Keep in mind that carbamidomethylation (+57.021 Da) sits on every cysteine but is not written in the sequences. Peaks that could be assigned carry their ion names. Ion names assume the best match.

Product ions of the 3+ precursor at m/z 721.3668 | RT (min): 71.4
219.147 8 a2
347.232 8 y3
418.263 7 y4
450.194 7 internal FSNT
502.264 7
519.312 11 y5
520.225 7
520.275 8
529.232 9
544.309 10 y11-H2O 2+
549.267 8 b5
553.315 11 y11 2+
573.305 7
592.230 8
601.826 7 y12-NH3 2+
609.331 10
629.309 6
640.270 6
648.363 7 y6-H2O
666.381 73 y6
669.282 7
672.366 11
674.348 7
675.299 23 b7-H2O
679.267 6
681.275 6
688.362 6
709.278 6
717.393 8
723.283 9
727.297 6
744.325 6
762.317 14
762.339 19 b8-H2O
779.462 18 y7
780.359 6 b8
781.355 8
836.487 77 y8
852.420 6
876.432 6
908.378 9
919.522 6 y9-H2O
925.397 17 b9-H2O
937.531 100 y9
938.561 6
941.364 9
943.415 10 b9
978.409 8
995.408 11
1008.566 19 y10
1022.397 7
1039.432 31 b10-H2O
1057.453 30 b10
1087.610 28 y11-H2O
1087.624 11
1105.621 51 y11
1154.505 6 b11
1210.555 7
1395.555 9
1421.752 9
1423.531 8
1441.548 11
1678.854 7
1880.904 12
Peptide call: VFSNTGSSYNPATGIFTATVK
Posterior probability: 99%
Calculated monoisotopic mass: 2161.0691 Da | Observed mass: 2161.079 Da | Residues whose order the peaks leave open: V1-T5, G6-S8, T19-K21

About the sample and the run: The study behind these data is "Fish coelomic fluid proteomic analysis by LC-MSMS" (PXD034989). Protein cleavage by trypsin. Instrument = timsTOF Pro.